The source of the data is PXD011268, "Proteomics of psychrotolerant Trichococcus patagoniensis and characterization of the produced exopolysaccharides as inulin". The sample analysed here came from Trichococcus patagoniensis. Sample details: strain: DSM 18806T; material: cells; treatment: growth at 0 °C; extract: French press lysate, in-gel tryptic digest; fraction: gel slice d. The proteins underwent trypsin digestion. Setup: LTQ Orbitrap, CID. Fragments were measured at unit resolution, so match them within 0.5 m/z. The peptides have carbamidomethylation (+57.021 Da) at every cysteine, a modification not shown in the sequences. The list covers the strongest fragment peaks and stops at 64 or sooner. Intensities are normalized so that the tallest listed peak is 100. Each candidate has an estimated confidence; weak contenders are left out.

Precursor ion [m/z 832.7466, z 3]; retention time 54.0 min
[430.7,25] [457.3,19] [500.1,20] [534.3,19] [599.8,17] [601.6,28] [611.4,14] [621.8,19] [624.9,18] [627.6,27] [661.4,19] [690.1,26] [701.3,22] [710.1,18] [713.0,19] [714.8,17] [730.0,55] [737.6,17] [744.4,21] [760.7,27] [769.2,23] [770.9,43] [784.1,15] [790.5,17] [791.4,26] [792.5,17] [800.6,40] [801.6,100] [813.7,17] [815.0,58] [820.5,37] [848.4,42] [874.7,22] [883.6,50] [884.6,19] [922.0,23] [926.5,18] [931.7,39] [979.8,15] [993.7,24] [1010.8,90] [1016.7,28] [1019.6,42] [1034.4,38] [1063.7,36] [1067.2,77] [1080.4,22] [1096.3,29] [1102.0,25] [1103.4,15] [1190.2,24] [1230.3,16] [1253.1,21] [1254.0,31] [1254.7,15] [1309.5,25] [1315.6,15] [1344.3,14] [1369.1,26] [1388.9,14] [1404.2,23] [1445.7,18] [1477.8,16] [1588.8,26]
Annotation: 690.1 y6 | 791.4 y7 +T | 770.9 y13²⁺ | 848.4 y15²⁺ +PG | 883.6 y16²⁺ +A | 730.0 b7 | 1445.7 b14 | 1010.8 b19²⁺ | 1067.2 b20²⁺ +L | 1102.0 b21-H2O²⁺
Top hit: GITCNAIAPGFIETEMTDVLSEK
Confidence in the match: very likely, 90%
Other possibilities: nothing close
Modifications: only the fixed ones; Elemental formula: C107H174N26O38S2; Intensity explained: 25%; Bond coverage: 8 of 22; Source protein: 3-oxoacyl-[acyl-carrier-protein] reductase (C8U37_10975, A0A2T5IKF3); Species: Trichococcus patagoniensis; Neutral mass: 2495.218 Da